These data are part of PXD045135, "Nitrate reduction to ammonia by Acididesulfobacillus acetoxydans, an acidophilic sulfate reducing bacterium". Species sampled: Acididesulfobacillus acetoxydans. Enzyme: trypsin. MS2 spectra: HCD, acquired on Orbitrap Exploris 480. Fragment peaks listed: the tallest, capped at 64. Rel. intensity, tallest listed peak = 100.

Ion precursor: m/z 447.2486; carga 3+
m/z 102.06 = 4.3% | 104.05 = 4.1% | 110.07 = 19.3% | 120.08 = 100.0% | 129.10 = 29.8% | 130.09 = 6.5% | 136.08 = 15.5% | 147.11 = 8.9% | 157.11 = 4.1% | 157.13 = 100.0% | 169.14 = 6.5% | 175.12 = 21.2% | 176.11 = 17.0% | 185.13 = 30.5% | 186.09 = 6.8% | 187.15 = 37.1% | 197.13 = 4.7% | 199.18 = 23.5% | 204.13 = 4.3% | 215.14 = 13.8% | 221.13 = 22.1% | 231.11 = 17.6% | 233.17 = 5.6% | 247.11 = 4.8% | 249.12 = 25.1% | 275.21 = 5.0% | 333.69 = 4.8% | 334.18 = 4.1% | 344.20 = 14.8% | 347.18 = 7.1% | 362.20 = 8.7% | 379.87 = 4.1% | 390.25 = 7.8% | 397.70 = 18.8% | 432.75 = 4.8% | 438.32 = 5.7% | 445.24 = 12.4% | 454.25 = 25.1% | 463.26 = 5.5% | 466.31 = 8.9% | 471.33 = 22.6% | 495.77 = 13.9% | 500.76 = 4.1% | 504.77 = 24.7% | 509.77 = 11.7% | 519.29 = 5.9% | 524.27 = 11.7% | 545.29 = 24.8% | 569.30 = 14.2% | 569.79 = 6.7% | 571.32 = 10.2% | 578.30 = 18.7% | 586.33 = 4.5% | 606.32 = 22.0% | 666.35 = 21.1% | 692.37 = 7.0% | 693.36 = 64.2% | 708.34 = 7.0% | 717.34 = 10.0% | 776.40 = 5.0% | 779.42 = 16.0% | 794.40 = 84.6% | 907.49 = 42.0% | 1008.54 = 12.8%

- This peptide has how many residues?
  12 residues long.

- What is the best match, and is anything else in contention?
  {"ALFTLTSSESKR": "99%"}

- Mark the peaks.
  120.08,Imm-F
157.13,a2
794.40,y7
693.36,y6
907.49,y8
187.15,int TL-CO
185.13,b2
249.12,int FT
454.25,y8^2+
504.77,y9^2+
221.13,int FT-CO
606.32,y5
175.12,y1
397.70,y7^2+
578.30,y10^2+
231.11,int FT-H2O
569.30,y10-H2O^2+
495.77,y9-H2O^2+
215.14,int TL
1008.54,y9
445.24,y8-H2O^2+
390.25,y3
347.18,y6^2+
569.79,y10-NH3^2+
519.29,y4
463.26,int FTLT
197.13,int TL-H2O
102.06,Imm-E
157.11,y1-H2O

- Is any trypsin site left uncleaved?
  No cut occurred after K11, so the count is 1.

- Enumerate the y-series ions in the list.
  y1, y3, y4, y5, y6, y7, y8, y9 and y10.

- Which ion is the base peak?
  m/z: 120.08 | Ion: Imm-F | Description: the immonium ion of phenylalanine

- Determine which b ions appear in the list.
  b2.